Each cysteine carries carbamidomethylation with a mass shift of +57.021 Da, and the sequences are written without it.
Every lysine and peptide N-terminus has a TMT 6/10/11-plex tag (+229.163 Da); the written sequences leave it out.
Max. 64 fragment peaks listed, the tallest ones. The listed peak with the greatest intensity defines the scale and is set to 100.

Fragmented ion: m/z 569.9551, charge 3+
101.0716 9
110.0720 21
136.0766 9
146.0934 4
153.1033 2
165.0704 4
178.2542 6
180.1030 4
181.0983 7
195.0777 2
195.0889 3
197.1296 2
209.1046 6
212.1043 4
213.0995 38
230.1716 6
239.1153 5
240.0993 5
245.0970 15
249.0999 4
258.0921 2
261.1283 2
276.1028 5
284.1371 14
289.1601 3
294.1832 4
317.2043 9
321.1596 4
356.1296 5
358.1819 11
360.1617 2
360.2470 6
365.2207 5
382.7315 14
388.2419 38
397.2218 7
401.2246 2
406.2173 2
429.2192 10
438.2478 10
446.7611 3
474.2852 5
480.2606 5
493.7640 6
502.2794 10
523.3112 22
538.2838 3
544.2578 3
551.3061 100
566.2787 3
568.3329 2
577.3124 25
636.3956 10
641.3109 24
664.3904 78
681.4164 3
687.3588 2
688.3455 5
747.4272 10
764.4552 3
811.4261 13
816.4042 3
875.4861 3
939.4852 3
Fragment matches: 213.0995: y2, 284.1371: y3, 397.2218: y4, 544.2578: y5, 641.3109: y6, 321.1596: y6 2+, 317.2043: b1, 388.2419: b2, 551.3061: b3, 664.3904: b4, 811.4261: b5, 939.4852: b6, 195.0889: y2-H2O, 480.2606: y5-CH4SO, 577.3124: y6-CH4SO, 289.1601: y6-CH4SO 2+, 747.4272: b5-CH4SO, 875.4861: b6-CH4SO, 360.2470: a2, 523.3112: a3, 636.3956: a4, 209.1046: AH internal, 245.0970: PM(ox) internal, 261.1283: LM(ox) internal, 276.1028: M(ox)Q internal, 358.1819: PM(ox)L internal, 429.2192: PM(ox)LA internal, 566.2787: PM(ox)LAH internal, 101.0716: imm. Q, 110.0720: imm. H, 136.0766: imm. Y, 230.1716: tag ion
Putative peptide: SAYLM(ox)QQPM(ox)LAHG
ID confidence: 99%
Competing matches: n/a
Chemical formula: C71[13C]4H119N18[15N]O22S2
Calculated monoisotopic mass: 1706.8323 Da
Share of listed intensity explained: 79%
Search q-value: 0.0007
Protein: Uncharacterized protein (Dhaf_4204, B8FTW9)
Location: 87-99
Species: Desulfitobacterium hafniense

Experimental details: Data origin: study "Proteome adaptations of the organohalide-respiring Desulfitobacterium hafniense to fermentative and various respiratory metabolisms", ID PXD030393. The sample under study is from Desulfitobacterium hafniense DCB-2. Conditions of this sample: strain: DCB-2; material: cells; extract: OFF-Gel peptide fraction; fraction: 10. The digest was prepared with trypsin. Instrument and fragmentation method: Orbitrap Fusion Lumos, HCD.